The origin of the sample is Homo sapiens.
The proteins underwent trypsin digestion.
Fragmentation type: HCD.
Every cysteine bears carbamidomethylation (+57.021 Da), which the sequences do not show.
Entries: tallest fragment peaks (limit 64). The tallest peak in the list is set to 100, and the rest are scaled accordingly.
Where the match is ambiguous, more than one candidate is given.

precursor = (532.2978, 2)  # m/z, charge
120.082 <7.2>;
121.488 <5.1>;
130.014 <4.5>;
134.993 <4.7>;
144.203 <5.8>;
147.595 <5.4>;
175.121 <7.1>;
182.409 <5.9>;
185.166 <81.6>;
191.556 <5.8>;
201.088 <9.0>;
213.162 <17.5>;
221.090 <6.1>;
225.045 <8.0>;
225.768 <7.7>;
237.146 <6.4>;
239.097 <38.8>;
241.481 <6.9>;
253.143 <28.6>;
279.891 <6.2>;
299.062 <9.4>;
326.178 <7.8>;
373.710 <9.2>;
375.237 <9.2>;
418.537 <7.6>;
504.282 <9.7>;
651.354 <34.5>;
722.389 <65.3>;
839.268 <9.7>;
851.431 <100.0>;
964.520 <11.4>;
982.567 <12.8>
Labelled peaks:
imm. F	120.082
y1	175.121
a2	185.166
internal EA	201.088
b2	213.162
y5^2	326.178
y3	375.237
y4	504.282
y5	651.354
y6	722.389
y7	851.431
y8	964.520
ID: VLEAFESLR, 0.99
Chemical formula: C48H78N12O15 | Precursor mass error: +9.5 ppm | Intensity explained: 65% | Bonds covered: 7 of 8 | Protein match: Tigger transposable element-derived protein 4 (TIGD4, Q8IY51) | Residues: 63-71 | Measured neutral mass: 1062.581 Da